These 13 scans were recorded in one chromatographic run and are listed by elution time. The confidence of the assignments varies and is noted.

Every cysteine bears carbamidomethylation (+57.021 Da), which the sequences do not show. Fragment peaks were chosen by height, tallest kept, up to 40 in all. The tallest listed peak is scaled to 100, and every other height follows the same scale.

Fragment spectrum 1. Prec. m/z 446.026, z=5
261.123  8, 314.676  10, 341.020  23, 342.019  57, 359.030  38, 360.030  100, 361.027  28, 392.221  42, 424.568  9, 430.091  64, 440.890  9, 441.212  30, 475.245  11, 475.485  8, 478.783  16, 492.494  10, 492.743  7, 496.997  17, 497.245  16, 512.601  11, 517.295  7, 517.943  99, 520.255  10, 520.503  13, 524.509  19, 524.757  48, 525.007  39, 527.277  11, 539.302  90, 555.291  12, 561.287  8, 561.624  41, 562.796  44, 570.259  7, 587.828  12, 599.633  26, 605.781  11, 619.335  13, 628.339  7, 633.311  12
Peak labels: 517.30 y5; 520.26 y9²⁺; 561.29 y14³⁺; 599.63 y15³⁺ +D; 633.31 y16³⁺ +T
Rank 1: LQSTDEQKKEQEQHAEGLK (very likely)
PTMs: none
Bonds covered: 5 of 18
Observed mass: 2225.094 Da
Residues the ladder does not order: L1-S3, E6-E10, Q11-H14, A15-K19

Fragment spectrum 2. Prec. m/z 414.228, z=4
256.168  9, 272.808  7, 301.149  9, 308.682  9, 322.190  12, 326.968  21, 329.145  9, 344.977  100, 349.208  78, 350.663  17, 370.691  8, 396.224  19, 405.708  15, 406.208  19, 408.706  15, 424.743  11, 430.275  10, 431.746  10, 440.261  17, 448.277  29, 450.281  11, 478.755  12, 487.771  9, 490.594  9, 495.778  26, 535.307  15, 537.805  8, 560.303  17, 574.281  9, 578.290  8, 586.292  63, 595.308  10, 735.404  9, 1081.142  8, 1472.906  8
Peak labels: 349.21 y3 +TTK; 448.28 y4 +V; 535.31 y5 +S; 256.17 b3 +AAL; 396.22 b8²⁺; 431.75 b9²⁺ +A; 495.78 b10²⁺ +Q; 560.30 b11²⁺ +E; 595.31 b12-NH3²⁺; 329.15 internal-AQE
Rank 1: AALNKVHGAQESVTTK (very likely)
PTMs: none
Bonds covered: 7 of 15
Observed mass: 1652.883 Da
Residues the ladder does not order: A1-L3, N4-G8, T14-K16

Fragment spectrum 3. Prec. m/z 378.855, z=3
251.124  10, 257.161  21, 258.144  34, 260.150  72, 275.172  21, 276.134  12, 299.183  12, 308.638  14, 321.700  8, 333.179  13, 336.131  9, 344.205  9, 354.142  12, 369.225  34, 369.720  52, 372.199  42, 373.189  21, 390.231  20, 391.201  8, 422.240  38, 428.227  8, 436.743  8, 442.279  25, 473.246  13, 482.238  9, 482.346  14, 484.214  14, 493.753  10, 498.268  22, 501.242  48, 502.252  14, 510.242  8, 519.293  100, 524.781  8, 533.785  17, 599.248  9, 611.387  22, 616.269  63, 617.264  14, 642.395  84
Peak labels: 275.17 y2 +QK; 422.24 y3 +F; 519.29 y4 +P; 260.15 y4²⁺; 372.20 b3 +SRQ; 501.24 b4 +E; 251.12 b4²⁺; 616.27 b5 +D; 308.64 b5²⁺; 257.16 y2-H2O; 258.14 y2-NH3; 484.21 b4-NH3; 599.25 b5-NH3; 344.21 a3; 473.25 a4; 276.13 internal-FQ; 373.19 internal-PFQ
Rank 1: SRQEDPFQK (near certain)
PTMs: none
Bonds covered: 5 of 8
Observed mass: 1133.543 Da
Residues the ladder does not order: S1-Q3, Q8-K9

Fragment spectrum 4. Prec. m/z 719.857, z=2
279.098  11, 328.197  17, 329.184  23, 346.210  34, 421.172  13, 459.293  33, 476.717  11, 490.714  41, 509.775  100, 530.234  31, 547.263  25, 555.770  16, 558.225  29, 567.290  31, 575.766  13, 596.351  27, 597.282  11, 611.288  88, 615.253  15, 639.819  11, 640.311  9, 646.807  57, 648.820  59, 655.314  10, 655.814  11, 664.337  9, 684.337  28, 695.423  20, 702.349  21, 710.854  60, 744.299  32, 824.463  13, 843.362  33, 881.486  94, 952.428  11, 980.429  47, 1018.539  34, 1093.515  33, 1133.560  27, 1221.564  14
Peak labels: 346.21 y3 +QAK; 459.29 y4 +L; 596.35 y5 +H; 695.42 y6 +V; 824.46 y7 +E; 881.49 y8 +G; 1018.54 y9 +H; 509.78 y9²⁺; 1133.56 y10 +D; 567.29 y10²⁺; 648.82 y11²⁺ +Y; 684.34 y12²⁺ +A; 421.17 b4; 558.23 b5 +H; 615.25 b6 +G; 744.30 b7 +E; 843.36 b8 +V; 980.43 b9 +H; 490.71 b9²⁺; 1093.52 b10 +L; 547.26 b10²⁺; 1221.56 b11 +Q; 611.29 b11²⁺; 646.81 b12²⁺ +A; 328.20 y3-H2O; 329.18 y3-NH3; 639.82 y11-H2O²⁺; 640.31 y11-NH3²⁺; 530.23 a5; 952.43 a9; 710.85 parent-H2O²⁺; 279.10 internal-YD
Rank 1: AAYDHGEVHLQAK (near certain)
PTMs: none
Bonds covered: 12 of 12
Observed mass: 1437.699 Da
Residues the ladder does not order: none

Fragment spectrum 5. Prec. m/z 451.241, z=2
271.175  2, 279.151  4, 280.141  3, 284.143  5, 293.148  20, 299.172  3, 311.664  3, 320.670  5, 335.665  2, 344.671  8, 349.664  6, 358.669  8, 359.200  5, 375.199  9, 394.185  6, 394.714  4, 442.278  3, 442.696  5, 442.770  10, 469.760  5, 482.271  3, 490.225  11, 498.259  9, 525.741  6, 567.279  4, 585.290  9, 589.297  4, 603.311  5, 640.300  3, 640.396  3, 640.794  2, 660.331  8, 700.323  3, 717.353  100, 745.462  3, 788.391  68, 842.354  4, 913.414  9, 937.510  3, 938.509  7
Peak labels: 375.20 y3 +EAR; 490.23 y4 +D; 603.31 y5 +L; 660.33 y6 +G; 717.35 y7 +G; 788.39 y8 +A; 299.17 b4; 700.32 y7-NH3; 271.18 a4
Rank 1: IAGGLDEAR (near certain)
PTMs: none
Bonds covered: 6 of 8
Observed mass: 900.467 Da
Residues the ladder does not order: E7-R9

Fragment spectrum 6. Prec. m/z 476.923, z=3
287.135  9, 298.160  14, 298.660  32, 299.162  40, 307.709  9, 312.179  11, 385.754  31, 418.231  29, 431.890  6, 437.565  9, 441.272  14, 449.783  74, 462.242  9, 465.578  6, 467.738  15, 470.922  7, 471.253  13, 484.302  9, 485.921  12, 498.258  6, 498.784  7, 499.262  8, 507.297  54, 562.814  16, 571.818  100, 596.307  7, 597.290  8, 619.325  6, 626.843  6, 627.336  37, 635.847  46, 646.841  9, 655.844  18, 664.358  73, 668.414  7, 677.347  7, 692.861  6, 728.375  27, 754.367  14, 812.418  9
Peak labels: 307.71 y5²⁺; 385.75 y7²⁺ +GV; 449.78 y8²⁺ +Q; 507.30 y9²⁺ +D; 571.82 y10²⁺ +E; 635.85 y11²⁺ +Q; 664.36 y12²⁺ +G; 287.14 b3 +TGQ; 484.30 y4-NH3; 441.27 y8-NH3²⁺; 498.78 y9-NH3²⁺; 562.81 y10-H2O²⁺; 626.84 y11-H2O²⁺; 627.34 y11-NH3²⁺; 655.84 y12-NH3²⁺; 470.92 parent-H2O³⁺; 471.25 parent-NH3³⁺
Rank 1: TGQEDQGVIGLRR (near certain)
PTMs: none
Bonds covered: 7 of 12
Observed mass: 1427.747 Da
Residues the ladder does not order: G7-V8, I9-R13

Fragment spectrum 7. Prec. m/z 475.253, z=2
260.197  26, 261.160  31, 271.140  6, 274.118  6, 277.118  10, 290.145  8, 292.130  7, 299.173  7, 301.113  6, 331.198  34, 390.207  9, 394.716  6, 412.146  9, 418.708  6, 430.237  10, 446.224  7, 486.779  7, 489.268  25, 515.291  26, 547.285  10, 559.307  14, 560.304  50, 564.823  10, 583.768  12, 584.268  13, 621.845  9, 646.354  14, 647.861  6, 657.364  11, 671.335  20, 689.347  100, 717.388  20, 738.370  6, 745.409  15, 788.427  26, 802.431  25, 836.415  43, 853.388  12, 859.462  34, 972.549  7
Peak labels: 260.20 y2 +LK; 489.27 y5 +GGD; 560.30 y6 +A; 689.35 y7 +E; 836.42 y8 +F; 418.71 y8²⁺; 261.16 b2 +LF; 390.21 b3 +E; 671.34 y7-H2O; 277.12 internal-FE; 301.11 internal-AGGD
Rank 1: LFEAGGDLK (near certain)
PTMs: none
Bonds covered: 5 of 8
Observed mass: 948.491 Da
Residues the ladder does not order: G5-D7, L8-K9
Looks chimeric with: FGSVLDPSK (2+, m/z 475.25): 292.13 b3; 331.20 y3; 446.22 y4; 559.31 y5; 745.41 y7; 802.43 y8

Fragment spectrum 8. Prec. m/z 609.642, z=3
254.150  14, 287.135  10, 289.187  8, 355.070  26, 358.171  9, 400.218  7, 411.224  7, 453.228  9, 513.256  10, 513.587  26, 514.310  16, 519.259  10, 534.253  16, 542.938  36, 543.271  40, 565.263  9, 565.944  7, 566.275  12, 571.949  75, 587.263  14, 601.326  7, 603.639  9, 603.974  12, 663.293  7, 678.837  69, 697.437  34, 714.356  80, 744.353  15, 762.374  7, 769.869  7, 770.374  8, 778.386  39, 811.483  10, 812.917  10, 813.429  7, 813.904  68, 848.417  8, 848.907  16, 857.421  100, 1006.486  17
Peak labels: 534.25 y4; 663.29 y5 +E; 1006.49 y8 +PFV; 678.84 y11²⁺ +HGR; 714.36 y12²⁺ +A; 778.39 y13²⁺ +Q; 519.26 y13³⁺; 813.90 y14²⁺ +A; 542.94 y14³⁺; 857.42 y15²⁺ +S; 571.95 y15³⁺; 400.22 b4; 411.22 b8²⁺; 744.35 y6-H2O; 769.87 y13-NH3²⁺; 848.42 y15-H2O²⁺; 848.91 y15-NH3²⁺; 254.15 b3-H2O; 603.64 parent-H2O³⁺; 603.97 parent-NH3³⁺; 287.14 internal-SAQ; 358.17 internal-SAQA; 543.27 y14³⁺ isotope; 770.37 y13-NH3²⁺ isotope
Rank 1: ISAQAHGRPFVEMPMR (near certain)
PTMs: none
Bonds covered: 8 of 15
Observed mass: 1825.904 Da
Residues the ladder does not order: H6-R8, P9-V11, M13-R16

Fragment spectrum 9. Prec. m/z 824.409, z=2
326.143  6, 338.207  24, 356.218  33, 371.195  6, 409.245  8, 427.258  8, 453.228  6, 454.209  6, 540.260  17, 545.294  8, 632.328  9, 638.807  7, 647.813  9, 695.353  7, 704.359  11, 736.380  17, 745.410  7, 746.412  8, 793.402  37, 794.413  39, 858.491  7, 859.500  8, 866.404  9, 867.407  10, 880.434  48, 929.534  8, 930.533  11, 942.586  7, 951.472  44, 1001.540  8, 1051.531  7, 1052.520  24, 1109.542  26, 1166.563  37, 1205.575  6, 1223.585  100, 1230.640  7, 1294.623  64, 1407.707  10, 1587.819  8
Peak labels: 545.29 y5; 632.33 y6 +S; 745.41 y7 +L; 858.49 y8 +L; 929.53 y9 +A
Rank 1: MTWDNAALLSPETAK (very likely)
PTMs: none
Bonds covered: 5 of 14
Observed mass: 1646.803 Da
Residues the ladder does not order: M1-A6, P11-K15

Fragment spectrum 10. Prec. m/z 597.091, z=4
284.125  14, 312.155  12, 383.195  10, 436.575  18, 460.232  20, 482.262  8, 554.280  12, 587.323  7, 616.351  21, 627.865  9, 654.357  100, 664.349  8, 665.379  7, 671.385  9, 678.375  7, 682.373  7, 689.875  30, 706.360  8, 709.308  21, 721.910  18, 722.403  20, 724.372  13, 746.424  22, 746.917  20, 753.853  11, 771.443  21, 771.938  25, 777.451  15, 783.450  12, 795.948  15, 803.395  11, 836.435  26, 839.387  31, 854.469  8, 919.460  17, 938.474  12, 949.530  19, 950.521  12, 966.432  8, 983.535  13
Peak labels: 783.45 y7; 854.47 y8 +A; 983.54 y9 +E; 654.36 y12²⁺ +PQV; 436.58 y12³⁺; 689.88 y13²⁺ +A; 746.42 y14²⁺ +L; 795.95 y15²⁺ +V; 678.38 b7-H2O; 777.45 b8-H2O; 284.13 internal-PAD; 383.20 internal-PADV; 482.26 internal-PADVV
Rank 1: LVSIPADVVLAPQVEAPRQPTGK (very likely)
PTMs: none
Bonds covered: 7 of 22
Observed mass: 2384.335 Da
Residues the ladder does not order: L1-V8, P12-V14, P17-K23

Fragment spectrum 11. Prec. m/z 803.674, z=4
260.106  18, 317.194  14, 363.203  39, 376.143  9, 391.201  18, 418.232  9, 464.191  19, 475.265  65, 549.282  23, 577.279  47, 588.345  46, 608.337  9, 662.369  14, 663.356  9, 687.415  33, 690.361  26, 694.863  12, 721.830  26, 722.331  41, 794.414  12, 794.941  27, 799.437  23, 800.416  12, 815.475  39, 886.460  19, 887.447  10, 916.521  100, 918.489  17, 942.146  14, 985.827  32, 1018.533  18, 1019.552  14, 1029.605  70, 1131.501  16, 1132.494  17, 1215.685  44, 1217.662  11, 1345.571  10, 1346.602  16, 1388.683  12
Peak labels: 799.44 y8; 886.46 y9 +S; 1388.68 y13; 694.86 y13²⁺
Rank 1: LVEPDAASSVSQIGVVLGTPEYLSPEQAVGAK (toss-up)
Observed mass: 3210.667 Da

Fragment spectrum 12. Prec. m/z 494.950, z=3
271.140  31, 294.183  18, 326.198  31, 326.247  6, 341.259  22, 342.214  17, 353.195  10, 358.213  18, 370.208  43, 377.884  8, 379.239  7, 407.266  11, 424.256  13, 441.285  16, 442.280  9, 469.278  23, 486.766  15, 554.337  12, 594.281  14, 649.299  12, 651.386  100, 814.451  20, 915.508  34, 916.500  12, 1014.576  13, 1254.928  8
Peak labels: 294.18 y2 +FK; 407.27 y3 +I; 554.34 y4 +F; 651.39 y5 +P; 326.20 y5²⁺; 814.45 y6 +Y; 915.51 y7 +T; 1014.58 y8 +V; 271.14 b4; 370.21 b5 +V; 469.28 b6 +V; 342.21 a5; 441.29 a6; 358.21 internal-PFI
Rank 1: GGGVVVVTYPFIFK (near certain)
PTMs: none
Bonds covered: 9 of 13
Observed mass: 1481.828 Da
Residues the ladder does not order: G1-V4, F13-K14

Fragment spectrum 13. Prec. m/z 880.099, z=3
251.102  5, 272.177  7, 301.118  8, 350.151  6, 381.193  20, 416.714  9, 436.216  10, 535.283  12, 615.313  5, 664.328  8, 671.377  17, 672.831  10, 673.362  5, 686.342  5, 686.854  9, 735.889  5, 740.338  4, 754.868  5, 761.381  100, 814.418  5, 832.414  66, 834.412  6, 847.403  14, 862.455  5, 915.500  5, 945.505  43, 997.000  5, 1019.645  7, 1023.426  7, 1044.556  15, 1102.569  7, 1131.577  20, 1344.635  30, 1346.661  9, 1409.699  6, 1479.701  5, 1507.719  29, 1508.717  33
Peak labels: 436.22 y4; 535.28 y5 +V; 664.33 y6 +E; 761.38 y7 +P; 381.19 y7²⁺; 832.41 y8 +A; 416.71 y8²⁺; 945.51 y9 +L; 1131.58 y10 +W; 671.38 b6; 915.50 b8 +PF; 1044.56 b9 +E; 1344.64 b12 +GQD; 1507.72 b13 +Y; 814.42 y8-H2O; 350.15 internal-YW; 1508.72 b13 isotope
Rank 1: VPLPTYPFEGQDYWLAPEVSSSR (near certain)
PTMs: none
Bonds covered: 11 of 22
Observed mass: 2637.275 Da
Residues the ladder does not order: V1-Y6, P7-F8, G10-D12, S20-R23

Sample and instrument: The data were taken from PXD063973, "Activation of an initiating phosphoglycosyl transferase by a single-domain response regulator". The biological source of the sample is Myxococcus xanthus DK 1622. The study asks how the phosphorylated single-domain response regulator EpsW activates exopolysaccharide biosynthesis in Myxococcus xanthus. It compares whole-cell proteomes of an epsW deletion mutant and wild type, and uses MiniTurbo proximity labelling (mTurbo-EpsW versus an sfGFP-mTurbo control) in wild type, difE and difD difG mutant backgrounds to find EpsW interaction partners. The sample: strain: DK1622 background; material: cells. The peptides result from digestion with trypsin. How were the spectra acquired? On Orbitrap Exploris 480, using HCD.